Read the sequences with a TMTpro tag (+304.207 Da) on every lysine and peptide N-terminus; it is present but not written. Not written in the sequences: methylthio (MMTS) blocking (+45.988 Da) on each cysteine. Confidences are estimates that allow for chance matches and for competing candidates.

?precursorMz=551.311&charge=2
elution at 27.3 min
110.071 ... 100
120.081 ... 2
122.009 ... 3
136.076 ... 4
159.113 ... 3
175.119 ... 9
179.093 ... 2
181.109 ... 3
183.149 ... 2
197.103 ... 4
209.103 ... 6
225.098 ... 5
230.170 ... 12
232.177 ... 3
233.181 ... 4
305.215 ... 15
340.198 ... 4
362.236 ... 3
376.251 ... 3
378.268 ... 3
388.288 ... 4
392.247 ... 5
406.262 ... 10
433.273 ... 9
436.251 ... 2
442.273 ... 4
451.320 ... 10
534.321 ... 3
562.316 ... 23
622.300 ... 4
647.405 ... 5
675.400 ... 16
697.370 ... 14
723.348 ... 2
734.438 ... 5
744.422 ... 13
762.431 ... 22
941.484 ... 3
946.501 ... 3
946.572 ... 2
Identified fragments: 110.071 is imm H; 181.109 is internal HA-CO; 197.103 is internal SH-CO; 209.103 is internal HA; 225.098 is internal SH; 305.215 is intact tag; 340.198 is y3; 433.273 is b1; 534.321 is a2; 562.316 is b2; 647.405 is a3; 675.400 is b3; 734.438 is a4; 744.422 is b4-H2O; 762.431 is b4
Best candidate: QELSHAL - 0.80; or anything else - 0.20
Neutral mass: 1100.607 Da

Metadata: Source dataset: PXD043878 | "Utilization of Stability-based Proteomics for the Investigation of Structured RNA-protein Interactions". The sample was prepared from Homo sapiens. Sample details: strain: LNCaP; material: nuclear lysate. Digestion of the proteins employed trypsin. Fragmentation: HCD; instrument: Orbitrap Exploris 480.